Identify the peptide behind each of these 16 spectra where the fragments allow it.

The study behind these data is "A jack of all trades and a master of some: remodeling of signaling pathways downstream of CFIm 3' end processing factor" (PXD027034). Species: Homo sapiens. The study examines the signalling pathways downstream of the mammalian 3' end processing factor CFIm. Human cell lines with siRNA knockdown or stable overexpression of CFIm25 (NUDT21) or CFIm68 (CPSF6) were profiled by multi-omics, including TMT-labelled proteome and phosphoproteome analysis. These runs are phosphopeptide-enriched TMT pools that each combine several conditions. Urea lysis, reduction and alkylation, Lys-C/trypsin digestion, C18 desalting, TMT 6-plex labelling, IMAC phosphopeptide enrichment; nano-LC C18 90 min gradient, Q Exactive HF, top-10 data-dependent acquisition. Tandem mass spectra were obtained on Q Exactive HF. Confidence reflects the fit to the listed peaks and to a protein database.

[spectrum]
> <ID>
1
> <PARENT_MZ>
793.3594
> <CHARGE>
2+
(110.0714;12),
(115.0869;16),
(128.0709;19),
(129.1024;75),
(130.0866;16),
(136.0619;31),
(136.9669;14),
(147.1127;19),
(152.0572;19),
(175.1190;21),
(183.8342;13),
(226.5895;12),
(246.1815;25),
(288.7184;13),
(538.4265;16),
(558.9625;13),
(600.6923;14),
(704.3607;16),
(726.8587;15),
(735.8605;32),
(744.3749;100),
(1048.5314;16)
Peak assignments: no ion series assigned
Likeliest peptide: unidentified

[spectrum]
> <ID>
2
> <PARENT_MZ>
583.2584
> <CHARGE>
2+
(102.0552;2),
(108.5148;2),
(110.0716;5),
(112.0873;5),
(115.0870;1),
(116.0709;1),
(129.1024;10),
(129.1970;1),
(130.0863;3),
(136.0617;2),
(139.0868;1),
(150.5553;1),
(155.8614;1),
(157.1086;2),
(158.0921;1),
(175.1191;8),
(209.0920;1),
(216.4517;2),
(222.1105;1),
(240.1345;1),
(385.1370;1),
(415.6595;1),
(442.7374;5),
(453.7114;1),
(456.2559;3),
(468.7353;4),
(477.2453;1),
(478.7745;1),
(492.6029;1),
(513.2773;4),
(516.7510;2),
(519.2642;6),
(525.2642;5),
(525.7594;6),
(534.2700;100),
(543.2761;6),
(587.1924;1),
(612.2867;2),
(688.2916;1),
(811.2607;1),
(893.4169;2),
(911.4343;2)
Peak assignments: no ion series assigned
Likeliest peptide: no confident match

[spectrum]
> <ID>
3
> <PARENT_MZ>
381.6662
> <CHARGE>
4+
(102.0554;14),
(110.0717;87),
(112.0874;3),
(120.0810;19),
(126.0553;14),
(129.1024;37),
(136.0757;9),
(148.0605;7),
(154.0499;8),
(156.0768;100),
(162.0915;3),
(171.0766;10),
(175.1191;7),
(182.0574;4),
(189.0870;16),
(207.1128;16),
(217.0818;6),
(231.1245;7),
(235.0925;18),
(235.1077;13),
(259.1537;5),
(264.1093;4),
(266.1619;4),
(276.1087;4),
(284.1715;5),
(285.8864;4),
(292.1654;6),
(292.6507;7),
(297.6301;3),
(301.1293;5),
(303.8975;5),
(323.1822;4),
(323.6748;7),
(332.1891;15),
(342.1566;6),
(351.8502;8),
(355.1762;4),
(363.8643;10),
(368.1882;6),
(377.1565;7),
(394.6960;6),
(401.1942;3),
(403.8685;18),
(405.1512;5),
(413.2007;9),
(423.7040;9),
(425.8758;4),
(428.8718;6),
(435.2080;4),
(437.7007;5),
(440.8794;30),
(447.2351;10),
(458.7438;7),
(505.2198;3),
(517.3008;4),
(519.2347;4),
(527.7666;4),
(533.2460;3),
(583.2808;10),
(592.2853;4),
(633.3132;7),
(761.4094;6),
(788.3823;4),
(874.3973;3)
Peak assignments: 156.0768 (y1 +H), 284.1715 (y2 +K), 447.2351 (y3 +Y), 292.6507 (y4^2 +H), 788.3823 (y6 +GF), 394.6960 (y6^2), 458.7438 (y7^2 +K), 351.8502 (y8^3 +H), 217.0818 (b2 +SE), 266.1619 (y2-H2O), 189.0870 (a2), 292.1654 (internal YK), 301.1293 (internal HY), 323.1822 (internal HKG), 342.1566 (internal GFH), 505.2198 (internal GFHY), 102.0554 (imm. E), 110.0717 (imm. H), 120.0810 (imm. F), 136.0757 (imm. Y)
Likeliest peptide: SES[+79.9663]SHKGFHYKH
Est. probability: 0.50
Competing matches: SESS[+79.9663]HKGFHYKH, 0.40; S[+79.9663]ESSHKGFHYKH, 0.05
Same sequence; the site is what is uncertain.
Protein match: Coiled-coil domain-containing protein 50 (CCDC50, Q8IVM0); Position in protein: 295-306

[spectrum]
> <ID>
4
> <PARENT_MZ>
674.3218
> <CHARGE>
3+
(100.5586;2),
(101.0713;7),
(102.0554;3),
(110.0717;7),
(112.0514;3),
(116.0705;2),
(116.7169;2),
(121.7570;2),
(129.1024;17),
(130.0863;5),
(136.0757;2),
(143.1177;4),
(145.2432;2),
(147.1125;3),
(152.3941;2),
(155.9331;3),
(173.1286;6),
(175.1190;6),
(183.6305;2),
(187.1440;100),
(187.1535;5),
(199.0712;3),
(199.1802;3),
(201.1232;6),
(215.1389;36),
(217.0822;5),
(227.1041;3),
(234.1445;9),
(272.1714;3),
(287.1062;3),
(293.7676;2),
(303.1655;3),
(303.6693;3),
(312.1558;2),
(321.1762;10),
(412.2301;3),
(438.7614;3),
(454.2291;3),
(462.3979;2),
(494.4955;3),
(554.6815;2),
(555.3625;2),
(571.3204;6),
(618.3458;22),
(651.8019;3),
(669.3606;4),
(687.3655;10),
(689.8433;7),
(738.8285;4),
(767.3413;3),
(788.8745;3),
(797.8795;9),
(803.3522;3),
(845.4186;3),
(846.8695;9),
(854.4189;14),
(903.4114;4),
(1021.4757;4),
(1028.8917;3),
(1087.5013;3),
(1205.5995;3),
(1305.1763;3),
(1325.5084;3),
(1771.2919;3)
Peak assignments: no ion series assigned
Likeliest peptide: unidentified

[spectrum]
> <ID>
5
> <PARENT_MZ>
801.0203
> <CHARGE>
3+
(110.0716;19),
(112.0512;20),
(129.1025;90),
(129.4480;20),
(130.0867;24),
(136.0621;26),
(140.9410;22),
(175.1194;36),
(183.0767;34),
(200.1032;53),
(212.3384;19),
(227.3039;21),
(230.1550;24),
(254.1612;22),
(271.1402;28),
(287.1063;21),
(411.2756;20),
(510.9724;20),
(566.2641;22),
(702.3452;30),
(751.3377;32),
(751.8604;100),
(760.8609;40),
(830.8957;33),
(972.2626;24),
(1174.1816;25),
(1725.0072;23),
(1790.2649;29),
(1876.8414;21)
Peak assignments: no ion series assigned
Likeliest peptide: no peptide assigned

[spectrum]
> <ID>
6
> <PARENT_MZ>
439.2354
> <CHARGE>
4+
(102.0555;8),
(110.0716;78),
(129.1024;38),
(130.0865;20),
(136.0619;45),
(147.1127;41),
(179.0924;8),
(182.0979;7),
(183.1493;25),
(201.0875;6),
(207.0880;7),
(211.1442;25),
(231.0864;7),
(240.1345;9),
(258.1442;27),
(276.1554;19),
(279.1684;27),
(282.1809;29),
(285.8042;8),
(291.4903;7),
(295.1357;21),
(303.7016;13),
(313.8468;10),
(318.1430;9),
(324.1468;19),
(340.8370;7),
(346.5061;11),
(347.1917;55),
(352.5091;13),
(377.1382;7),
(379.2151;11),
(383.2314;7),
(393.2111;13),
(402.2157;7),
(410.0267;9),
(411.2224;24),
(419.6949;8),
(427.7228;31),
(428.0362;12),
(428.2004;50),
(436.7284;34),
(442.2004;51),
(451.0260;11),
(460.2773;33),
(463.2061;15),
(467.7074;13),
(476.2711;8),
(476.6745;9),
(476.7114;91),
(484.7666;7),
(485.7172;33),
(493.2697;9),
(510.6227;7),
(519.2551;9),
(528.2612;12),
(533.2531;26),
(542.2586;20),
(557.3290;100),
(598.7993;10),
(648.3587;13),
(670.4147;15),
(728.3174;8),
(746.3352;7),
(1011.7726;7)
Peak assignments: no ion series assigned
Likeliest peptide: not identified

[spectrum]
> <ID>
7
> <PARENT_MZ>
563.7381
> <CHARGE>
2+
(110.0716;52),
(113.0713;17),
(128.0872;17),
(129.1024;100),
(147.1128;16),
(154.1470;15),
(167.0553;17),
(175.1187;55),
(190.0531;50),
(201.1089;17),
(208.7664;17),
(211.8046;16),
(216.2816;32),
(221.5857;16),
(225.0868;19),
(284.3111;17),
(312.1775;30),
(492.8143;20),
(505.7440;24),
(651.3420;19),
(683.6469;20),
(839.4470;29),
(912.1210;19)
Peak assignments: no ion series assigned
Likeliest peptide: unassigned

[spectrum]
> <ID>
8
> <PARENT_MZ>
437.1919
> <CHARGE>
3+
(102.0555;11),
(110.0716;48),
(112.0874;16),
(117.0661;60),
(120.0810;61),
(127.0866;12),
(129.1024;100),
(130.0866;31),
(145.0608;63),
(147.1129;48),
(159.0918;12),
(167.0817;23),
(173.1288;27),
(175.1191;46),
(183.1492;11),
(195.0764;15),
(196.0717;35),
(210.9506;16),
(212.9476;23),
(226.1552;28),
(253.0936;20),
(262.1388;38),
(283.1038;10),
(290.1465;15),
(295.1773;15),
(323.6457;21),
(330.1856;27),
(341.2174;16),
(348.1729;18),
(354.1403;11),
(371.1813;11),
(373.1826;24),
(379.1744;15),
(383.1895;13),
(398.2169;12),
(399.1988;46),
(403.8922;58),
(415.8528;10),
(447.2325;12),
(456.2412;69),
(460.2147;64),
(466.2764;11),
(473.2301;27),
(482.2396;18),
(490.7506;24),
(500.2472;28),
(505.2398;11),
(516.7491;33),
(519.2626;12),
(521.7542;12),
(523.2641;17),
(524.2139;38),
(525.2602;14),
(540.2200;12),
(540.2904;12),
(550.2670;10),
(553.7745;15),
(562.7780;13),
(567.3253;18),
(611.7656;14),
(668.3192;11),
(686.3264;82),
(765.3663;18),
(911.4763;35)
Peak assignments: 147.1129 (y1 +K), 262.1388 (y2 +D), 399.1988 (y3 +H), 500.2472 (y4 +T), 686.3264 (y5 +W), 911.4763 (y7 +PK), 456.2412 (y7^2), 611.7656 (y10^2 +GSS[+79.9663]), 145.0608 (b2 +SG), 129.1024 (y1-H2O), 130.0866 (y1-NH3), 482.2396 (y4-H2O), 668.3192 (y5-H2O), 447.2325 (y7-H2O^2), 490.7506 (y8-H3PO4^2), 562.7780 (y10-H3PO4^2), 117.0661 (a2), 354.1403 (internal THD), 540.2200 (internal WTHD), 765.3663 (internal PKWTHD), 110.0716 (imm. H), 159.0918 (imm. W)
Likeliest peptide: SGSS[+79.9663]PKWTHDK
Est. probability: 0.95
Matched intensity: 47%; Bond coverage: 8 of 10; Protein match: Bcl-2-associated transcription factor 1 (BCLAF1, Q9NYF8); Position in protein: 881-891

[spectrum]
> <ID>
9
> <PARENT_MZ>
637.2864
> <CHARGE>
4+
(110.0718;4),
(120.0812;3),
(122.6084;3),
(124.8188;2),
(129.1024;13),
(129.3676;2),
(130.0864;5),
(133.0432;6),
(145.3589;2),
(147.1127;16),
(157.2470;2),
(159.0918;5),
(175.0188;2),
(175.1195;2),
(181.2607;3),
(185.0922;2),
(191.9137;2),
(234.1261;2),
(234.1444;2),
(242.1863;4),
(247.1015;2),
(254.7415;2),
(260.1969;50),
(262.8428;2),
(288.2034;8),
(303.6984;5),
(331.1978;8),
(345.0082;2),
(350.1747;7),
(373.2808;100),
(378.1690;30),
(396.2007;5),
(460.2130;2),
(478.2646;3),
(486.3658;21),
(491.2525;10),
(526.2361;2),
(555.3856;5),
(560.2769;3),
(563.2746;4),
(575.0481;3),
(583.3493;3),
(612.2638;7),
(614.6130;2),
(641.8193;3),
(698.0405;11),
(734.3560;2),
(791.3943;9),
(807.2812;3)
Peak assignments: no ion series assigned
Likeliest peptide: unassigned

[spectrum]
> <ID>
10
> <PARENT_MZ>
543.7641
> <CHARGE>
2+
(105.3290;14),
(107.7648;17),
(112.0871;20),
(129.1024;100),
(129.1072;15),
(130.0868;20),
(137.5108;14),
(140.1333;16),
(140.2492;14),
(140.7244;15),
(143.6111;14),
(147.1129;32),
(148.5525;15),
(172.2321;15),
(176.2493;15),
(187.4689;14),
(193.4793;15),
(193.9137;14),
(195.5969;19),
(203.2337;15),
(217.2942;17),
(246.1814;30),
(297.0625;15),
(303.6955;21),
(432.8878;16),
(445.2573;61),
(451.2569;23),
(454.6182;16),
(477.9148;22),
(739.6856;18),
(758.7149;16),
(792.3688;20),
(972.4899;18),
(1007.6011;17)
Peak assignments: no ion series assigned
Likeliest peptide: unassigned

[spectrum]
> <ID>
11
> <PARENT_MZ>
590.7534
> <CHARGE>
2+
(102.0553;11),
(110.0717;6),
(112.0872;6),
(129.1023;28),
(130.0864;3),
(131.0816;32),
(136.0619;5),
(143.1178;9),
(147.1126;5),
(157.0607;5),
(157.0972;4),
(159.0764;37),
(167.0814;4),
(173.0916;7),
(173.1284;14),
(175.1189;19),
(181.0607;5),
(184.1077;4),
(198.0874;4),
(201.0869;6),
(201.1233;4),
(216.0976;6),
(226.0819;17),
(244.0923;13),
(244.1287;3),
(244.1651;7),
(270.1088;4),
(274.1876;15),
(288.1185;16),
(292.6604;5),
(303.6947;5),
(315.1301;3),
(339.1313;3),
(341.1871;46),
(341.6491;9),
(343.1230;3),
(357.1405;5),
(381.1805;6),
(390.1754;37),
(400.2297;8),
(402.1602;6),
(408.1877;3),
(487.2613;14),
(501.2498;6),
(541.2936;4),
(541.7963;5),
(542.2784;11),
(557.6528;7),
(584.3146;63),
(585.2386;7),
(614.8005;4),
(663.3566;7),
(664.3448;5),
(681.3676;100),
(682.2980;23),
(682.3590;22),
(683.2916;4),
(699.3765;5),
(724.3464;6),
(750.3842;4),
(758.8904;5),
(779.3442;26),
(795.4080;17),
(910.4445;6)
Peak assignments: 175.1189 (y1 +R), 274.1876 (y2 +V), 585.2386 (y5 +SGS[+79.9663]), 682.2980 (y6 +P), 341.6491 (y6^2), 779.3442 (y7 +P), 390.1754 (y7^2), 159.0764 (b2 +SA), 288.1185 (b3 +E), 402.1602 (b4 +N), 400.2297 (y4-H3PO4), 487.2613 (y5-H3PO4), 584.3146 (y6-H3PO4), 292.6604 (y6-H3PO4^2), 681.3676 (y7-H3PO4), 341.1871 (y7-H3PO4^2), 795.4080 (y8-H3PO4), 270.1088 (b3-H2O), 131.0816 (a2), 173.0916 (internal AE-CO), 201.0869 (internal AE), 216.0976 (internal EN-CO), 226.0819 (internal EN-H2O), 244.0923 (internal EN), 315.1301 (internal AEN), 102.0553 (imm. E), 112.0872 (imm. R-NH3), 682.3590 (y7-H3PO4+i), 683.2916 (y6+i)
Likeliest peptide: SAENPPSGS[+79.9663]VR
Est. probability: 0.90
Competing matches: SAENPPS[+79.9663]GSVR, 0.05
Same sequence; the site is what is uncertain.
Matched intensity: 73%; Bond coverage: 7 of 10; Protein match: Mortality factor 4-like protein 2 (MORF4L2, Q15014); Position in protein: 63-73

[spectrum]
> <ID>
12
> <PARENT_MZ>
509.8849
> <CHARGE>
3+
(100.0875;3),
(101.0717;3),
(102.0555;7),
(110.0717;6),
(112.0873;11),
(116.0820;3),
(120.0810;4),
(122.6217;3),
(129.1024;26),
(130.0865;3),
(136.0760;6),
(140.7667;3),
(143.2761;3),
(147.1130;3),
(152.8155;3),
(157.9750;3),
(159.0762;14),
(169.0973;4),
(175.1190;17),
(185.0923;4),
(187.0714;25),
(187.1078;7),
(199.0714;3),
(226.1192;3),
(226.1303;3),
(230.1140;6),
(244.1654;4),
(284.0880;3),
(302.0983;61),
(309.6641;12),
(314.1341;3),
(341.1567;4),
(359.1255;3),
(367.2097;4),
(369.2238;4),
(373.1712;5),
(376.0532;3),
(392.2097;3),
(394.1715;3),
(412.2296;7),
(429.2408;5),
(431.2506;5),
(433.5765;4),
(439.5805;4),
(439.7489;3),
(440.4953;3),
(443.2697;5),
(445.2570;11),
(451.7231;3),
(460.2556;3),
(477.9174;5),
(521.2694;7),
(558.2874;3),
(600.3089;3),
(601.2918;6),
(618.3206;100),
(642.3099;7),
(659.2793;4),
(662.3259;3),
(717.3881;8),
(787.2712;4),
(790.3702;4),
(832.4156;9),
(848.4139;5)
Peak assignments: no ion series assigned
Likeliest peptide: unknown

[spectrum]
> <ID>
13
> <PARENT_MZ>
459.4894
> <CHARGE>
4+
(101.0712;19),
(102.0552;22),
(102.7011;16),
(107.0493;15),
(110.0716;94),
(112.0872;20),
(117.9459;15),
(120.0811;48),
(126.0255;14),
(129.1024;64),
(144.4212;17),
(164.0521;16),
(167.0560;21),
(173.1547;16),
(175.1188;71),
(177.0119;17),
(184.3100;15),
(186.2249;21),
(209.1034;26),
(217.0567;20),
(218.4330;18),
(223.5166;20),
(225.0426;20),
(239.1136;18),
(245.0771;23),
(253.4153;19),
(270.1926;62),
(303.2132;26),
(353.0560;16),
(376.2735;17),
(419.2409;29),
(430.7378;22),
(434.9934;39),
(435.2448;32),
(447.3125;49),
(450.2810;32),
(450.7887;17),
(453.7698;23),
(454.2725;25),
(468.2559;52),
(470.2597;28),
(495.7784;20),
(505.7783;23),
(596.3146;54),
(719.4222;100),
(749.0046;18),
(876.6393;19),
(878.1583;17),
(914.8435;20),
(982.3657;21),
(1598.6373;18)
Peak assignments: 175.1188 (y1 +R), 303.2132 (y2 +K), 450.2810 (y3 +F), 719.4222 (y6 +PTA), 270.1926 (b2 +RL), 470.2597 (y8-H2O^2), 505.7783 (y9-H2O^2), 468.2559 (b4-H3PO4), 596.3146 (b5-H3PO4), 434.9934 (precursor-H3PO4^4), 209.1034 (internal AH), 239.1136 (internal HT), 101.0712 (imm. Q), 102.0552 (imm. E), 110.0716 (imm. H), 112.0872 (imm. R-NH3), 120.0811 (imm. F), 435.2448 (precursor-H3PO4^4+i)
Likeliest peptide: RLS[+79.9663]EQLAHTPTAFKR
Est. probability: 0.55
Competing matches: RLSEQLAHT[+79.9663]PTAFKR, 0.40
Same sequence; the site is what is uncertain.
Protein match: Phosphatidylinositol 4-kinase beta (PI4KB, Q9UBF8); Position in protein: 509-523

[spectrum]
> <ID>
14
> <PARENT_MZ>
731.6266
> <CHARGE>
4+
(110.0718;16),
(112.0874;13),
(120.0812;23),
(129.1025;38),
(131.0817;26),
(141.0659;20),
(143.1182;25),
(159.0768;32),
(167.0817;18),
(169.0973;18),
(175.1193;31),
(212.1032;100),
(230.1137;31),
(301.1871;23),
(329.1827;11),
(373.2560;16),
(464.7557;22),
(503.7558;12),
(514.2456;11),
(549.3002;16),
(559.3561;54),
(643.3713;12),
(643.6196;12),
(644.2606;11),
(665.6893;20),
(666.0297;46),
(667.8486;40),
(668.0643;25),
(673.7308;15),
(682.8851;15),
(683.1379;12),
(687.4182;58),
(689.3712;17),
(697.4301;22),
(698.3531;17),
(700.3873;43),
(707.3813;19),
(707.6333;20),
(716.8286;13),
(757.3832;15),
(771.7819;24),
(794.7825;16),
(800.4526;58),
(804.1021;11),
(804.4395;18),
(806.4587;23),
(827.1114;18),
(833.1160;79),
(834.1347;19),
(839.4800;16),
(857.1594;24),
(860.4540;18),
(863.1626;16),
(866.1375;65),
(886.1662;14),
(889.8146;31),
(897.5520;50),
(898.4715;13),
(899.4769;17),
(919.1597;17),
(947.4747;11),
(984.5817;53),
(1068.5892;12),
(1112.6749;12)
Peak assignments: 175.1193 (y1 +R), 373.2560 (y3 +VV), 559.3561 (y5 +SV), 687.4182 (y6 +Q), 897.5520 (y8 +PL), 984.5817 (y9 +S), 1112.6749 (y10 +K), 697.4301 (y13^2 +PAL), 700.3873 (y18^3), 159.0768 (b2 +AS), 230.1137 (b3 +A), 329.1827 (b4 +V), 141.0659 (b2-H2O), 212.1032 (b3-H2O), 716.8286 (b13-H3PO4^2), 131.0817 (a2), 301.1871 (a4), 112.0874 (imm. R-NH3)
Likeliest peptide: ASAVSELS[+79.9663]PRERS[+79.9663]PALKSPLQSVVVR
Est. probability: 0.60
Competing matches: ASAVS[+79.9663]ELS[+79.9663]PRERSPALKSPLQSVVVR, 0.20; ASAVS[+79.9663]ELSPRERS[+79.9663]PALKSPLQSVVVR, 0.15
Same sequence; the site is what is uncertain.
Protein match: Thyroid hormone receptor-associated protein 3 (THRAP3, Q9Y2W1); Position in protein: 236-261

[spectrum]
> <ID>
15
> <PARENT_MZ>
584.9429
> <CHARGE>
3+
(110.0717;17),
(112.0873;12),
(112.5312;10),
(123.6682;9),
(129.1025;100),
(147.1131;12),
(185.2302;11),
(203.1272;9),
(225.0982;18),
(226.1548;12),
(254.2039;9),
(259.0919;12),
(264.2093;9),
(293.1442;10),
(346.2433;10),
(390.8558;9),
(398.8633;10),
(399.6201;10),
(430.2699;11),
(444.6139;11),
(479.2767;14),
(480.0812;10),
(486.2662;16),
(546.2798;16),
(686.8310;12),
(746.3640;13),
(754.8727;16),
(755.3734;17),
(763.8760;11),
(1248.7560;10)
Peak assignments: no ion series assigned
Likeliest peptide: not identified

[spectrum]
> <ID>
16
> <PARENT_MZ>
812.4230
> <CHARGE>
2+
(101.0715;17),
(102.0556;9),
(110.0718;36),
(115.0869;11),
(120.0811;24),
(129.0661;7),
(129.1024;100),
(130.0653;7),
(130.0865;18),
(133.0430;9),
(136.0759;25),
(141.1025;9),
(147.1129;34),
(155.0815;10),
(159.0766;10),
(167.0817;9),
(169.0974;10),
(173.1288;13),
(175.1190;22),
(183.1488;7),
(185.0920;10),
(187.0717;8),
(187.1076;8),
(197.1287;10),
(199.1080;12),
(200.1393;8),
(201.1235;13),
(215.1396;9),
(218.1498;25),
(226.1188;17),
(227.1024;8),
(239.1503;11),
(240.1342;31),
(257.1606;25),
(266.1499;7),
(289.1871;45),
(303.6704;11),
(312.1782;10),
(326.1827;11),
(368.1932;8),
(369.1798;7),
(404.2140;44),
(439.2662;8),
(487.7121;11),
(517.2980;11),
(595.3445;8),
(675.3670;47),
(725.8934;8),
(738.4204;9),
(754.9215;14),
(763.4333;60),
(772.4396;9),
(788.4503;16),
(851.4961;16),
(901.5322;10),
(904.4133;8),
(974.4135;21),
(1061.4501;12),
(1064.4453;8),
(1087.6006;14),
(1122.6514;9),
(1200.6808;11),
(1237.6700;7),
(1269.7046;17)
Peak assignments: no ion series assigned
Likeliest peptide: unidentified